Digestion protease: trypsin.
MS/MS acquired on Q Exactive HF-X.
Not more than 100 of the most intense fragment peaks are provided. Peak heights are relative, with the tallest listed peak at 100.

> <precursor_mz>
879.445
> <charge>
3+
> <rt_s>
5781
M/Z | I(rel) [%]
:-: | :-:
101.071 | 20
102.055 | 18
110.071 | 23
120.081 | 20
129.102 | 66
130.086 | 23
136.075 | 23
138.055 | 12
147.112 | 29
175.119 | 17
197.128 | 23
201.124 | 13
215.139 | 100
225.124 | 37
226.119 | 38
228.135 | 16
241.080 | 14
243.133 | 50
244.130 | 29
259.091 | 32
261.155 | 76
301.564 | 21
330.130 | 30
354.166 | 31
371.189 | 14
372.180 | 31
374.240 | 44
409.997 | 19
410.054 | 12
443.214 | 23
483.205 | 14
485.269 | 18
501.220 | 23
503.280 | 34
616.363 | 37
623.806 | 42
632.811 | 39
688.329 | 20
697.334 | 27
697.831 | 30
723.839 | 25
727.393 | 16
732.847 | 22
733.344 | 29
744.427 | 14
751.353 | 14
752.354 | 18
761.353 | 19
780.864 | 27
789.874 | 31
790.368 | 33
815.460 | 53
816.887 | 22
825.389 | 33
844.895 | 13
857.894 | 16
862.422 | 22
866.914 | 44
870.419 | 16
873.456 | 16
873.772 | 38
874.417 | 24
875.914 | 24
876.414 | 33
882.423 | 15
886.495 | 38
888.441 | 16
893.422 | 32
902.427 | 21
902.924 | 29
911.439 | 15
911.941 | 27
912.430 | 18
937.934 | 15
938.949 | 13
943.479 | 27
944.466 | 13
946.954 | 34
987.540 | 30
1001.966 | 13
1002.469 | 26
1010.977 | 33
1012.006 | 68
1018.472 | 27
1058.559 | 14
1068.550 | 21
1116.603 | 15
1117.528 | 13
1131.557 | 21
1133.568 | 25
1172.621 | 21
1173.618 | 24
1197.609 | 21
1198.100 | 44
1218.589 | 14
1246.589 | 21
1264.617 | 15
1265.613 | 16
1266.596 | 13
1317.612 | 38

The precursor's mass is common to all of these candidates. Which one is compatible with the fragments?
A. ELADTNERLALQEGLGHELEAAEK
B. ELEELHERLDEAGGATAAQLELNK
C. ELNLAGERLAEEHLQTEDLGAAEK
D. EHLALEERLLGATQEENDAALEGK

B, ELEELHERLDEAGGATAAQLELNK.

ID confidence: 0.99
Fragment ions:
imm. Q	101.071
a1	102.055
imm. H	110.071
y1-H2O	129.102
y1-NH3	130.086
y1	147.112
a2	215.139
b2-H2O	225.124
int LN	228.135
int EE-H2O	241.080
b2	243.133
y2-NH3	244.130
int EE	259.091
y2	261.155
b3-H2O	354.166
int QLE	371.189
b3	372.180
y3	374.240
b4-H2O	483.205
y4-H2O	485.269
b4	501.220
y4	503.280
y5	616.363
b10-H2O++	623.806
b10++	632.811
b11-H2O++	688.329
b11++	697.334
b11++ isotope	697.831
b12-H2O++	723.839
y6-NH3	727.393
b12++	732.847
b6-H2O	733.344
y6	744.427
b6	751.353
b13-H2O++	752.354
b13++	761.353
b14-H2O++	780.864
b14++	789.874
b14++ isotope	790.368
y7	815.460
b15-NH3++	816.887
b15++	825.389
b16-H2O++	866.914
p-H2O+++	873.456
p-NH3+++	873.772
b16++	875.914
b16++ isotope	876.414
y8	886.495
b17-H2O++	902.427
b17-NH3++	902.924
b17++	911.439
b17++ isotope	911.941
b18-H2O++	937.934
y18++	943.479
b18++	946.954
y9	987.540
b19-H2O++	1001.966
b19-NH3++	1002.469
b19++	1010.977
y19++	1012.006
y20++	1068.550
y12	1172.621
y12 isotope	1173.618
y22++	1197.609
y22++ isotope	1198.100
b10-H2O	1246.589
b10	1264.617
b10 isotope	1265.613